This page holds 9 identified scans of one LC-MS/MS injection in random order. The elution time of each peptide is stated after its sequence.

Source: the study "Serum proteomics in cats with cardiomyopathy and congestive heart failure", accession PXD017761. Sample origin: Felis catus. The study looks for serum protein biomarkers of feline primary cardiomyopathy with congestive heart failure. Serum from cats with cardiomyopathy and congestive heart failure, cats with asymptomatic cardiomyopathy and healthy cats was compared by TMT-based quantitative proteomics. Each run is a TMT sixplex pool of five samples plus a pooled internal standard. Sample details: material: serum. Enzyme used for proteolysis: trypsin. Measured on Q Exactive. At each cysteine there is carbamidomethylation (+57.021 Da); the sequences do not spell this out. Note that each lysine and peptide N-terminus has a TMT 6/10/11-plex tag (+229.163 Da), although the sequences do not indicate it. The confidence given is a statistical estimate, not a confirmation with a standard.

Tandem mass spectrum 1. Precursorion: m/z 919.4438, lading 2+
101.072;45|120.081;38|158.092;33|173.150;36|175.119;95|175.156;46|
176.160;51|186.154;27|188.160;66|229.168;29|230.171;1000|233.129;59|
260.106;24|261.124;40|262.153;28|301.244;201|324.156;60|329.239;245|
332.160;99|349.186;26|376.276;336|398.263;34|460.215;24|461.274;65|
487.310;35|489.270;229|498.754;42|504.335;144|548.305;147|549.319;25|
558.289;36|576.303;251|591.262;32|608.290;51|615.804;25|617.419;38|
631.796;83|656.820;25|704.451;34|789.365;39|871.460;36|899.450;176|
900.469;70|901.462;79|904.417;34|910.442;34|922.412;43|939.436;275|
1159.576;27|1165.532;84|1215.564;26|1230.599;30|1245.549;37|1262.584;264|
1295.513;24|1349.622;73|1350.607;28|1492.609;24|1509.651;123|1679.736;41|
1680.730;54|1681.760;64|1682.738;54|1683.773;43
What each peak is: 175.12 (y1) | 262.15 (y2) | 349.19 (y3) | 939.44 (y8) | 1165.53 (y10) | 1262.58 (y11) | 631.80 (y11²⁺) | 1349.62 (y12) | 1509.65 (y13) | 329.24 (b1) | 489.27 (b2) | 576.30 (b3) | 899.45 (b6) | 1159.58 (b8) | 1230.60 (b9) | 158.09 (y1-NH3) | 332.16 (y3-NH3) | 460.22 (y4-NH3) | 591.26 (y5-NH3) | 922.41 (y8-NH3) | 1245.55 (y11-NH3) | 1492.61 (y13-NH3) | 558.29 (b3-H2O) | 301.24 (a1) | 461.27 (a2) | 548.31 (a3) | 871.46 (a6) | 910.44 (parent-H2O²⁺) | 233.13 (int. PY-CO) | 260.11 (int. MQ) | 261.12 (int. PY) | 324.16 (int. PPE) | 101.07 (immonium Q) | 230.17 (tag ion)
Peptide candidates:
  VCSPPEPYAMQSSR - 0.99
tR = 62.8 min

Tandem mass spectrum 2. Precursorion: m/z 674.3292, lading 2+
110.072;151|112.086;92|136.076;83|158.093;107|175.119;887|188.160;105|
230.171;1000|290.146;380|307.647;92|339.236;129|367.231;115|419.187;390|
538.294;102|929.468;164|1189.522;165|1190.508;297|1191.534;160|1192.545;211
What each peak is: 175.12 (y1) | 290.15 (y2) | 419.19 (y3) | 367.23 (b1) | 538.29 (b3) | 929.47 (b6) | 158.09 (y1-NH3) | 339.24 (a1) | 110.07 (immonium H) | 112.09 (immonium R-NH3) | 136.08 (immonium Y) | 230.17 (tag ion)
Peptide candidates:
  HGNIYDEDR - 0.99
tR = 41.1 min

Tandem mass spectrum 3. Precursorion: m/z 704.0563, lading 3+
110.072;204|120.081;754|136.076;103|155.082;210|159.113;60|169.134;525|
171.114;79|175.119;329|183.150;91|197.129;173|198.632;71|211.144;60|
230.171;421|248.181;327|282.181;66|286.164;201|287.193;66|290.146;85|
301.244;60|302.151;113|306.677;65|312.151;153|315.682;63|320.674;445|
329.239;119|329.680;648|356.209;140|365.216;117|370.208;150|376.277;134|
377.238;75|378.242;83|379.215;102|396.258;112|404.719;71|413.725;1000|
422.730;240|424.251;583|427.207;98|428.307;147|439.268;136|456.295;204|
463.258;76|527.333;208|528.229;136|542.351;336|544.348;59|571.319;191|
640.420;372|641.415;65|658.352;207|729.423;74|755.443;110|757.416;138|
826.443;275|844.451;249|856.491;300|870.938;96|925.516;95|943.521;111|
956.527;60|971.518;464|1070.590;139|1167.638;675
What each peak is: 175.12 (y1) | 456.30 (y4) | 527.33 (y5) | 640.42 (y6) | 755.44 (y7) | 856.49 (y8) | 971.52 (y9) | 1070.59 (y10) | 1167.64 (y11) | 287.19 (b1) | 424.25 (b2) | 571.32 (b3) | 286.16 (b3²⁺) | 658.35 (b4) | 329.68 (b4²⁺) | 757.42 (b5) | 379.22 (b5²⁺) | 844.45 (b6) | 422.73 (b6²⁺) | 943.52 (b7) | 439.27 (y4-NH3) | 320.67 (b4-H2O²⁺) | 370.21 (b5-H2O²⁺) | 826.44 (b6-H2O) | 413.73 (b6-H2O²⁺) | 925.52 (b7-H2O) | 463.26 (b7-H2O²⁺) | 396.26 (a2) | 729.42 (a5) | 169.13 (int. VP-CO) | 183.15 (int. PI-CO) | 197.13 (int. VP) | 211.14 (int. PI) | 282.18 (int. IAP) | 528.23 (int. PVDTD) | 110.07 (immonium H) | 120.08 (immonium F) | 230.17 (tag ion)
Peptide candidates:
  GHFSVSVPVDTDIAPIAR - 0.99
tR = 77.6 min

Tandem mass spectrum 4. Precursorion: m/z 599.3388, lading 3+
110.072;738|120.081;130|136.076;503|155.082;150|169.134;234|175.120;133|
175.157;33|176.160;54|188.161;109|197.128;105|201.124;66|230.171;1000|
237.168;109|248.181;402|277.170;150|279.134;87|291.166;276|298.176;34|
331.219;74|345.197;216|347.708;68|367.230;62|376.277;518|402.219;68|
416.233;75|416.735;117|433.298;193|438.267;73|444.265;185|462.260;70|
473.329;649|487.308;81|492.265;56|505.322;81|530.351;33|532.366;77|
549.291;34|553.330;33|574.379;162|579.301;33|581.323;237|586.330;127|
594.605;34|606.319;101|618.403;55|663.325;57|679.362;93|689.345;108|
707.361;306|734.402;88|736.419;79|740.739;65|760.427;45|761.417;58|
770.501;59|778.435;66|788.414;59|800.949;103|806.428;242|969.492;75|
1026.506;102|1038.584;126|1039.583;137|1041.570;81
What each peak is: 376.28 (y1) | 473.33 (y2) | 237.17 (y2²⁺) | 574.38 (y3) | 770.50 (y5) | 331.22 (b1) | 462.26 (b2) | 549.29 (b3) | 606.32 (b4) | 707.36 (b5) | 806.43 (b6) | 969.49 (b7) | 1026.51 (b8) | 689.35 (b5-H2O) | 788.41 (b6-H2O) | 679.36 (a5) | 778.44 (a6) | 298.18 (int. PVT) | 136.08 (immonium Y) | 230.17 (tag ion)
Peptide candidates:
  TMSGTVYGPVTPK - 0.99
tR = 68.7 min

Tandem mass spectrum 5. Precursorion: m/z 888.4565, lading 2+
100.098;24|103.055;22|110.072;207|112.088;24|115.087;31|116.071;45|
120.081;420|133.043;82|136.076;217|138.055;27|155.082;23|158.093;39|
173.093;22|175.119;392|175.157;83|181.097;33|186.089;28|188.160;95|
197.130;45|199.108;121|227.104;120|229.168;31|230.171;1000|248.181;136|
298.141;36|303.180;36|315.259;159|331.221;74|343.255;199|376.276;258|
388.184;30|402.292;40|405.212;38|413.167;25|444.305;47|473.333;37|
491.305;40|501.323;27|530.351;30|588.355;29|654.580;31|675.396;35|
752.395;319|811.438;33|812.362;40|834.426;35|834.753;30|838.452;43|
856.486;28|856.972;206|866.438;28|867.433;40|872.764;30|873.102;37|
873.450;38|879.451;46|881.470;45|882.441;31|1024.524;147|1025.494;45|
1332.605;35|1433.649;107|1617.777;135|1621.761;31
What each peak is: 175.12 (y1) | 405.21 (y3) | 752.40 (y6) | 867.43 (y7) | 1332.61 (y12) | 1433.65 (y13) | 343.26 (b1) | 444.31 (b2) | 501.32 (b3) | 588.36 (b4) | 675.40 (b5) | 838.45 (b6) | 1024.52 (b8) | 158.09 (y1-NH3) | 388.18 (y3-NH3) | 315.26 (a1) | 473.33 (a3) | 879.45 (parent-H2O²⁺) | 112.09 (immonium R-NH3) | 120.08 (immonium F) | 136.08 (immonium Y) | 230.17 (tag ion)
Peptide candidates:
  LTGSSYADSFLTER - 0.99
tR = 81.2 min

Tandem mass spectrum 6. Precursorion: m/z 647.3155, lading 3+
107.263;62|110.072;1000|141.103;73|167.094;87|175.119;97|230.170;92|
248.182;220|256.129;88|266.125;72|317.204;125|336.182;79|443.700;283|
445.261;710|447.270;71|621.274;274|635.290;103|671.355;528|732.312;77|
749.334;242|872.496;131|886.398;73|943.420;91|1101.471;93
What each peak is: 175.12 (y1) | 621.27 (y5) | 749.33 (y6) | 886.40 (y7) | 443.70 (y7²⁺) | 943.42 (y8) | 1101.47 (y10) | 635.29 (y12²⁺) | 317.20 (b1) | 445.26 (b2) | 671.36 (b4) | 732.31 (y6-NH3) | 256.13 (int. PAS) | 266.13 (int. HQ) | 110.07 (immonium H) | 230.17 (tag ion)
Peptide candidates:
  SQPEPASAGHQTCGQR - 0.99
tR = 34.8 min

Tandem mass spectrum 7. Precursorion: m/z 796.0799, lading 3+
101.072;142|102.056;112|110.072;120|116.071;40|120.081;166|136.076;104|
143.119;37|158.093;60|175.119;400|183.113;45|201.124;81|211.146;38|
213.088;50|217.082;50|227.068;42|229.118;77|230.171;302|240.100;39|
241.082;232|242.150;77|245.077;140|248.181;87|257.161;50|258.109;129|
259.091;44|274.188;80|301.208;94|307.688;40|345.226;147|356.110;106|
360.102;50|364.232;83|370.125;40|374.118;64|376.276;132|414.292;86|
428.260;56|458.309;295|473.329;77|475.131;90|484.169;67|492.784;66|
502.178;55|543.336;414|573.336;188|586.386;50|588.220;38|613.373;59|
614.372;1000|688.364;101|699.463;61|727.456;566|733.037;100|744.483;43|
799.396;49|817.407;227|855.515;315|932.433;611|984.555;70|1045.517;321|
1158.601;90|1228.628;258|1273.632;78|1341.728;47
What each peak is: 175.12 (y1) | 274.19 (y2) | 345.23 (y3) | 458.31 (y4) | 573.34 (y5) | 688.36 (y6) | 817.41 (y7) | 932.43 (y8) | 1045.52 (y9) | 1158.60 (y10) | 1273.63 (y11) | 301.21 (b1) | 414.29 (b2) | 543.34 (b3) | 614.37 (b4) | 727.46 (b5) | 855.52 (b6) | 984.56 (b7) | 1228.63 (b9) | 158.09 (y1-NH3) | 257.16 (y2-NH3) | 799.40 (y7-H2O) | 699.46 (a5) | 201.12 (int. DL-CO) | 217.08 (int. ED-CO) | 227.07 (int. ED-H2O) | 229.12 (int. DL) | 240.10 (int. QE-H2O) | 241.08 (int. EE-H2O) | 242.15 (int. LQ) | 245.08 (int. ED) | 258.11 (int. QE) | 259.09 (int. EE) | 356.11 (int. EED-H2O) | 360.10 (int. DED) | 374.12 (int. EED) | 475.13 (int. DEDD) | 502.18 (int. QEED) | 101.07 (immonium Q) | 102.06 (immonium E) | 230.17 (tag ion)
Peptide candidates:
  ALEALQEEDLIDEDDIAVR - 0.99
tR = 92.6 min

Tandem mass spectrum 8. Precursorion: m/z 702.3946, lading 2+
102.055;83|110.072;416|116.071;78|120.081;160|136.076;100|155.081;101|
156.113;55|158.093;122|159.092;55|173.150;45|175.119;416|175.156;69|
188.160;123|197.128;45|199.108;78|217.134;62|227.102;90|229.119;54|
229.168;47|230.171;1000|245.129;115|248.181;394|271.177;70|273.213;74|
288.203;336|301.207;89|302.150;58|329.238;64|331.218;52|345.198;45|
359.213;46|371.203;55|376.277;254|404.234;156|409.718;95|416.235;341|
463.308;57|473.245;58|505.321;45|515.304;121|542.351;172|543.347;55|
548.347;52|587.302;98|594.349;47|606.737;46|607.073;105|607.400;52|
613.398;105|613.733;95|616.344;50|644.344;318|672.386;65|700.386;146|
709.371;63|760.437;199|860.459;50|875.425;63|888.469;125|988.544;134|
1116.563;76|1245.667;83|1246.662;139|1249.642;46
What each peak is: 175.12 (y1) | 288.20 (y2) | 760.44 (y6) | 988.54 (y8) | 301.21 (b1) | 416.24 (b2) | 515.30 (b3) | 644.34 (b4) | 888.47 (b6) | 158.09 (y1-NH3) | 271.18 (y2-NH3) | 273.21 (a1) | 102.06 (immonium E) | 120.08 (immonium F) | 230.17 (tag ion)
Peptide candidates:
  ADVEPFVELR - 0.99
tR = 80.5 min

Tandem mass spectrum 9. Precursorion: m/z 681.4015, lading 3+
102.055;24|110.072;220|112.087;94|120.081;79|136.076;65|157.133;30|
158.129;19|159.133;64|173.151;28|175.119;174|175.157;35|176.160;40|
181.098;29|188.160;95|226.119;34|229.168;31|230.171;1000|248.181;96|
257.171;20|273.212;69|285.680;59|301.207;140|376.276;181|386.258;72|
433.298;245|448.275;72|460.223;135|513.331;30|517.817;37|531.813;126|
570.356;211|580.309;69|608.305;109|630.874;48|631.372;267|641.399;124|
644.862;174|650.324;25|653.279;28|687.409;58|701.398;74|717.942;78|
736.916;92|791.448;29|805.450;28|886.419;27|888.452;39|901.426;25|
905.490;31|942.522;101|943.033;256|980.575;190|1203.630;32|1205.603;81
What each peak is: 376.28 (y1) | 433.30 (y2) | 570.36 (y3) | 285.68 (y3²⁺) | 641.40 (y4) | 980.58 (y7) | 717.94 (y9²⁺) | 301.21 (b1) | 448.28 (b2) | 608.31 (b3) | 531.81 (b5²⁺) | 644.86 (b7²⁺) | 701.40 (b8²⁺) | 736.92 (b9²⁺) | 805.45 (b10²⁺) | 273.21 (a1) | 580.31 (a3) | 102.06 (immonium E) | 110.07 (immonium H) | 120.08 (immonium F) | 230.17 (tag ion)
Peptide candidates:
  AFCPKPEIAHGK - 0.99
tR = 57.9 min